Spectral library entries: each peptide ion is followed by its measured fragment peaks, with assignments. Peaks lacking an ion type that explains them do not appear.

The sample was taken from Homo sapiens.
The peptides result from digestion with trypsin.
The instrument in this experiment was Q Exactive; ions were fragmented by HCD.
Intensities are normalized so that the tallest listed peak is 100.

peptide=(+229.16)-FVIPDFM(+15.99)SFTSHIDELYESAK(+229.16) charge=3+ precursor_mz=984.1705
-----
110.071|100 "imm(H)"
120.081|60 "imm(F)"
136.076|9 "imm(Y)"
197.103|10 "int(SH-CO)"
213.086|9 "int(PD)"
223.155|9 "int(HI-CO)"
225.098|12 "int(SH)"
230.169|64 "tag ion"
251.150|6 "int(HI)"
338.182|4 "int(SHI)"
349.243|12 "a1"
358.160|6 "int(IDE)"
360.154|6 "int(PDF)"
366.177|6 "int(HID)"
376.275|46 "y1"
377.238|35 "b1"
447.312|19 "y2"
476.307|65 "b2"
507.189|5 "int(PDFM(+15.99))"
534.344|39 "y3"
561.395|11 "a3"
589.391|97 "b3"
645.378|5 "y4-H2O"
663.387|28 "y4"
717.375|6 "y10 2+"
801.470|40 "b5"
826.450|39 "y5"
920.542|7 "a6"
939.534|16 "y6"
948.540|16 "b6"
1031.578|6 "b7-CH4SO"
1050.563|4 "y7-H2O"
1068.577|13 "y7"
1095.572|4 "b7"
1118.605|6 "b8-CH4SO"
1182.602|5 "b8"
1183.604|40 "y8"
1296.687|20 "y9"
1433.750|5 "y10"
-----
Reliability: firm

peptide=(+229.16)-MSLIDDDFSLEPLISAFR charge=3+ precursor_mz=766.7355
-----
102.055|6 "imm(E)"
120.081|100 "imm(F)"
158.092|4 "y1-NH3"
173.128|15 "int(SL-CO)"
175.119|18 "y1"
183.149|27 "int(PL-CO)"
201.123|12 "int(SL)"
203.066|4 "int(DD-CO)"
211.144|29 "int(PL)"
215.139|3 "int(LE-CO)"
217.097|5 "int(FS-H2O)"
227.102|5 "int(EP)"
229.118|5 "int(ID)"
230.169|14 "tag ion"
231.061|10 "int(DD)"
235.107|7 "int(FS)"
243.134|4 "int(LE)"
305.160|7 "y2-NH3"
322.188|4 "y2"
324.227|4 "int(PLI)"
333.215|3 "a1"
340.186|3 "int(LEP)"
346.088|9 "int(DDD)"
361.210|10 "b1"
393.225|4 "y3"
402.241|3 "y7 2+"
411.259|3 "int(PLIS)"
448.242|17 "b2"
463.228|4 "y4-NH3"
480.256|21 "y4"
533.332|7 "a3"
543.317|4 "b3-H2O"
561.326|43 "b3"
593.339|18 "y5"
646.415|4 "a4"
674.410|30 "b4"
706.424|10 "y6"
786.452|4 "y7-NH3"
789.437|21 "b5"
803.476|84 "y7"
904.464|14 "b6"
914.510|3 "y8-H2O"
932.518|18 "y8"
1001.477|3 "b7-H2O"
1019.490|55 "b7"
1045.603|9 "y9"
1132.635|9 "y10"
1166.561|5 "b8"
1235.580|17 "b9-H2O"
1253.593|6 "b9"
-----
Reliability: firm